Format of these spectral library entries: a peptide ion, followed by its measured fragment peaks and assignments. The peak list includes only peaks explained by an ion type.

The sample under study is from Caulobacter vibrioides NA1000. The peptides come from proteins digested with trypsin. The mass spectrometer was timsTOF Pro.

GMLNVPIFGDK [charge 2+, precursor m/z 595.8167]
228.13; 3 int. LN
327.20; 3 int. LNV
358.21; 3 int. PIF
433.21; 4 int. IFGD
466.23; 8 y4
498.23; 9 b5-NH3
515.27; 9 b5
530.26; 3 int. PIFGD
579.31; 14 y5
676.36; 100 y6
775.43; 21 y7
889.49; 19 y8
1002.56; 30 y9
Probability correct: 0.99

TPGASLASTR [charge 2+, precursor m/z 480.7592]
276.17; 5 y2
309.15; 6 b4-H2O
363.20; 6 y3
414.20; 5 b5
434.24; 14 y4
471.75; 17 prec-H2O++
547.32; 14 y5
634.35; 61 y6
667.33; 7 b8-H2O
705.39; 15 y7
762.41; 91 y8
859.47; 100 y9
Probability correct: 0.99

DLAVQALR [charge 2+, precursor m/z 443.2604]
201.12; 12 a2
229.12; 4 b2
288.20; 1 y2
299.17; 6 int. AVQ
300.16; 7 b3
342.21; 3 y3-NH3
359.24; 14 y3
469.29; 3 y4-H2O
470.27; 9 y4-NH3
487.30; 73 y4
569.34; 3 y5-NH3
586.36; 64 y5
657.40; 100 y6
Probability correct: 0.99

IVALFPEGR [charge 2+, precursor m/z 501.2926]
213.16; 4 b2
215.11; 6 y2-NH3
229.62; 6 y4++
232.14; 5 y2
284.19; 18 b3
397.28; 4 b4
441.21; 5 y4-NH3
444.74; 6 y8++
458.24; 16 y4
605.30; 79 y5
718.38; 41 y6
789.42; 100 y7
888.48; 29 y8
Probability correct: 0.99